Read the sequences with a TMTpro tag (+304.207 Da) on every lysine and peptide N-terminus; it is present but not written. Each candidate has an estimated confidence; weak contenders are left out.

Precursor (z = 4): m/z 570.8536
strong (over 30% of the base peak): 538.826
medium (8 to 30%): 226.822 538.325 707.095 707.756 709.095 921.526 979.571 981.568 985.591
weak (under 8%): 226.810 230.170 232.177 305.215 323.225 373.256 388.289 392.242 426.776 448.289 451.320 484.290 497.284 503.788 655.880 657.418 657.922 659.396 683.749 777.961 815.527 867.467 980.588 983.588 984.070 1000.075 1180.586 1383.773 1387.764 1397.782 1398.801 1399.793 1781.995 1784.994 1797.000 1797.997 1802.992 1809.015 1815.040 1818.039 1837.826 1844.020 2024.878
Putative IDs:
#1 KDDETLSKK - 90%
Modified residues: only the fixed ones
Monoisotopic mass: 2279.3843 Da
Error: +0.4 ppm
Explained intensity: 7%
Backbone bonds with an ion: 5 of 8
Neutral mass: 2279.385 Da
Order taken from the database: K1-D2, E4-L6
Peak assignments:
451.320 y1
657.418 y6^2
426.776 b2^2
484.290 b3^2
655.880 b6^2
1397.782 b7
305.215 whole tag
657.922 y6^2 13C

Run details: Digest: trypsin. These spectra were measured on Orbitrap Fusion Lumos.